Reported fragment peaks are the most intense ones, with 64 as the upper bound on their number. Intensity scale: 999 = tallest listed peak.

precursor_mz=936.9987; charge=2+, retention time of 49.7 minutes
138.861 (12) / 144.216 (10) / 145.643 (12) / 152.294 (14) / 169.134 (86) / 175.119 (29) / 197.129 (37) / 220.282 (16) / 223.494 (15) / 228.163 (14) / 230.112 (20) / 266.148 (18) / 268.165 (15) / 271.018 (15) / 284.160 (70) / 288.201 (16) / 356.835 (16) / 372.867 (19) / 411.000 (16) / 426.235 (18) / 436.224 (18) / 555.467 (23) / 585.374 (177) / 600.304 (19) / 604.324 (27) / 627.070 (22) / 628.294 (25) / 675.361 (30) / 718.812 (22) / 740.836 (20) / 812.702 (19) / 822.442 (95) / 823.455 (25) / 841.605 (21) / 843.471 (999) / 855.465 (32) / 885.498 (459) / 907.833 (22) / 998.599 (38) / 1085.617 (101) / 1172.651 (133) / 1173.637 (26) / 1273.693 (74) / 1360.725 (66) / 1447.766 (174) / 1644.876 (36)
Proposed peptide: SAAPVSSTSSLPLAALNMR [almost certain, 99%]
Share of listed intensity explained: 46% | Cleavages seen: 10 of 18 | Source protein: Myeloid differentiation primary response protein MyD88 (MYD88, Q99836) | Protein's organism: Homo sapiens | Precursor neutral mass: 1871.983 Da | Order taken from the database: S1-A3, P4-V5, S10-L11, P12-L13, A15-M18
Annotated peaks: 175.119 -> y1; 604.324 -> y5; 675.361 -> y6; 885.498 -> y8; 1085.617 -> y10; 1172.651 -> y11; 1273.693 -> y12; 1360.725 -> y13; 1447.766 -> y14; 822.442 -> y16++; 230.112 -> b3; 426.235 -> b5; 600.304 -> b7; 169.134 -> int(PV-CO); 197.129 -> int(PV); 266.148 -> int(PVS-H2O); 268.165 -> int(APV); 284.160 -> int(PVS)

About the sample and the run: Derived from Homo sapiens. The experiment used HCD for fragmentation.